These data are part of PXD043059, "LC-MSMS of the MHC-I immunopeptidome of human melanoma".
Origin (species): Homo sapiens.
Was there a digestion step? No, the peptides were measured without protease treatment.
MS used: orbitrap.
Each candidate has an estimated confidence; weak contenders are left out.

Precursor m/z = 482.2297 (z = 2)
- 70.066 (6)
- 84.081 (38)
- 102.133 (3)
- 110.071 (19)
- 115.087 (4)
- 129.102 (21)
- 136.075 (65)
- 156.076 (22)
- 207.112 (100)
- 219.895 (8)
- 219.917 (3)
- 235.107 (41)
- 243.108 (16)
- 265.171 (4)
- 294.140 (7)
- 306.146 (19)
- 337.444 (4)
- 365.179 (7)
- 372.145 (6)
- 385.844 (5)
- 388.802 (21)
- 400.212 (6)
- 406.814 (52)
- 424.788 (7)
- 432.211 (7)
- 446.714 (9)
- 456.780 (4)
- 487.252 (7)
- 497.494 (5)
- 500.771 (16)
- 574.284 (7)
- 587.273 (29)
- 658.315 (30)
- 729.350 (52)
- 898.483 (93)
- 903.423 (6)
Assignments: immonium K-NH3 84.08, immonium H 110.07, immonium Y 136.08, y1 156.08, a2 207.11, b2 235.11, y2 243.11, y5++ 294.14, b3 306.15, y7++ 365.18, y3 372.15, y8++ 446.71, y5 587.27, y6 658.32, y7 729.35
Likeliest peptide: AYAASKESH (0.99)
Modified residues: none; Calculated monoisotopic mass: 962.4458 Da; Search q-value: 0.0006; Order not shown by the fragments: S5-K6